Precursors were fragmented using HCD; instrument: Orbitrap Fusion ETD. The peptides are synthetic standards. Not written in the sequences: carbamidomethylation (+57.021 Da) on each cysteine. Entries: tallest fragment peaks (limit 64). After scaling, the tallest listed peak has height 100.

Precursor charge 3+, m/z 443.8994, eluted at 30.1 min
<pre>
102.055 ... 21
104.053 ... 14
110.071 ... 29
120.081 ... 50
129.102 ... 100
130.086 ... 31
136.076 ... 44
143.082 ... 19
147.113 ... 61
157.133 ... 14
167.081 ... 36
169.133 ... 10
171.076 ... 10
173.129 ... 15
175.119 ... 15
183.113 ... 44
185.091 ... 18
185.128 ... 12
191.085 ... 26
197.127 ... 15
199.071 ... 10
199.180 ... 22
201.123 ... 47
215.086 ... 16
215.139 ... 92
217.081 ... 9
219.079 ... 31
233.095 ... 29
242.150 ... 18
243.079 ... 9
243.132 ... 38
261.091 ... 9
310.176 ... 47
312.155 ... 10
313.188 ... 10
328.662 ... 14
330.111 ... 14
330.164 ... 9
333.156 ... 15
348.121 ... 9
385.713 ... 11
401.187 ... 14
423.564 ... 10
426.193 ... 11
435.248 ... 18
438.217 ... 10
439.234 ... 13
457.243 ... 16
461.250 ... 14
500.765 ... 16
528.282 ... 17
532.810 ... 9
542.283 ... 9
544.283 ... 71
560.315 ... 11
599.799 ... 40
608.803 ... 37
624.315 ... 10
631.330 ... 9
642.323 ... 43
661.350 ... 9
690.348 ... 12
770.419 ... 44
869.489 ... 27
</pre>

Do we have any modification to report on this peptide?
None to report.

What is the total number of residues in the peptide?
Peptide length = 11 residues.

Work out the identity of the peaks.
147.113 y1+, 310.176 y2+, 457.243 y3+, 528.282 y4+, 642.323 y5+, 770.419 y6+, 385.713 y6++, 869.489 y7+, 435.248 y7++, 500.765 y8++, 544.283 y9++, 608.803 y10++, 243.132 b2+, 330.164 b3+, 129.102 y1-H2O+, 130.086 y1-NH3+, 439.234 y3-H2O+, 599.799 y10-H2O++, 312.155 b3-H2O+, 215.139 a2+, 191.085 int. SM-CO, 199.071 int. ES-H2O, 217.081 int. ES, 219.079 int. SM, 330.111 int. ESM-H2O, 333.156 int. NAF, 348.121 int. ESM, 461.250 int. KNAF, 102.055 imm E, 104.053 imm M, 120.081 imm F, 136.076 imm Y

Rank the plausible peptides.
LESMVKNAFYK (99%)